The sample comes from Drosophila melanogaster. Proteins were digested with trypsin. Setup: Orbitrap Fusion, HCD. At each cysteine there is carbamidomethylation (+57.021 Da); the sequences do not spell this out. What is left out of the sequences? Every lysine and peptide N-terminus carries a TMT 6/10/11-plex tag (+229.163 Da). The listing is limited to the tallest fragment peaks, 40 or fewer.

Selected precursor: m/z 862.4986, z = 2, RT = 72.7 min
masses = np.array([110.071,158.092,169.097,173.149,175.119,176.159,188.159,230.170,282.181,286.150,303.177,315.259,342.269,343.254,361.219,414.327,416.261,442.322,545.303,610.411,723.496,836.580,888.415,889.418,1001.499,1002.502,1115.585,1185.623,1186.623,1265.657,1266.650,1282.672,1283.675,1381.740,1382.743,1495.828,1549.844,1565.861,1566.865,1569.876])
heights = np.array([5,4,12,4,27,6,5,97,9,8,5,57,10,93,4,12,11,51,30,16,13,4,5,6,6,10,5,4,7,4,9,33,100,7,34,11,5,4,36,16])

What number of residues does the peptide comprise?
Length: 13 residues.

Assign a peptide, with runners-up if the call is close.
IVPAILNNDEIQR, 99%

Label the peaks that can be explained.
- 230.170: cleaved tag
- 343.254: b1
- 315.259: a1
- 442.322: b2
- 1282.672: y11
- 545.303: y4
- 175.119: y1
- 610.411: b4
- 723.496: b5
- 169.097: internal PA
- 414.327: a2
- 416.261: y3
- 282.181: internal PAI
- 286.150: y2-NH3
- 1381.740: y12
- 1001.499: y8
- 889.418: y7 M+1
- 888.415: y7
- 303.177: y2
- 1185.623: y10
- 1265.657: y11-NH3
- 158.092: y1-NH3
- 836.580: b6

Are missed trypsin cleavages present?
No missed cleavages.

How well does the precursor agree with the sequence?
Calc. m/z 862.4988, error -0.3 ppm.

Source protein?
Dilute class unconventional myosin, isoform C (didum, A1Z6Z8), residues 1564 to 1576 (not unique: other genes encoding it, 1).